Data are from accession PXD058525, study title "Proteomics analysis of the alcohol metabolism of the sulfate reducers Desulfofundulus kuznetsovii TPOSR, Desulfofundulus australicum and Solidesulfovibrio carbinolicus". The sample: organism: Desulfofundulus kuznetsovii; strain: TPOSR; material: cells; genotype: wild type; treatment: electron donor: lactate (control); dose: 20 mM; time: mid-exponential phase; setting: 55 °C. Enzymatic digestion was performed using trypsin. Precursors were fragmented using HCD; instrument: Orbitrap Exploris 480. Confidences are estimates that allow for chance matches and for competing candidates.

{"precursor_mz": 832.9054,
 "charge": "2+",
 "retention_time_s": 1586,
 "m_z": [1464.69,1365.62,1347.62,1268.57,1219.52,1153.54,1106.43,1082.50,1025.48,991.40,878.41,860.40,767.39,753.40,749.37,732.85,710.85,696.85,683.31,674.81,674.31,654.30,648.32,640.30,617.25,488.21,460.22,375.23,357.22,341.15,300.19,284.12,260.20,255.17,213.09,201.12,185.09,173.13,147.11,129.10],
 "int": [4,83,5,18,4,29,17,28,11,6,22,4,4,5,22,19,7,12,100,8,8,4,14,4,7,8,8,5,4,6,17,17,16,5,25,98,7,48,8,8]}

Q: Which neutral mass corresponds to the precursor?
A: Subtract 1.00728 from the m/z and multiply the result by 2: 1663.796 Da.

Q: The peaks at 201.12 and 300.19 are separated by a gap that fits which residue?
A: Observed 99.07, residue mass 99.07, matched to valine (V).

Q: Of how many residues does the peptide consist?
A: Its length is 16 residues.

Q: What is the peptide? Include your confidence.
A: SIVPDAGFETGTDDLK (very high, 99%)

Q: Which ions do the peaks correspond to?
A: 129.10 [y1-H2O], 147.11 [y1], 173.13 [a2], 185.09 [int PD-CO], 201.12 [b2], 213.09 [int PD], 260.20 [y2], 284.12 [int PDA], 300.19 [b3], 341.15 [int PDAG], 357.22 [y3-H2O], 375.23 [y3], 488.21 [int PDAGF], 617.25 [int PDAGFE], 648.32 [y6], 674.31 [y13-H2O++], 674.81 [y13-H2O++ isotope], 683.31 [y13++], 732.85 [y14++], 749.37 [y7], 860.40 [y8-H2O], 878.41 [y8], 1025.48 [y9], 1082.50 [y10], 1153.54 [y11], 1268.57 [y12], 1365.62 [y13], 1464.69 [y14]

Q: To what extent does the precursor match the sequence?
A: Calculated m/z: 832.9043; error: +1.3 ppm.

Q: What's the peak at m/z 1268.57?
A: The peak at m/z 1268.57 is y12: the last 12 residues (DAGFETGTDDLK), charge 1+.

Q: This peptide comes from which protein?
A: Dissimilatory adenylylsulfate reductase beta subunit (SAMN02745218_02690, A0A1M5D1G5, Desulfofundulus australicus), residues 111 to 126.

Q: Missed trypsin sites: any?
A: Zero missed sites.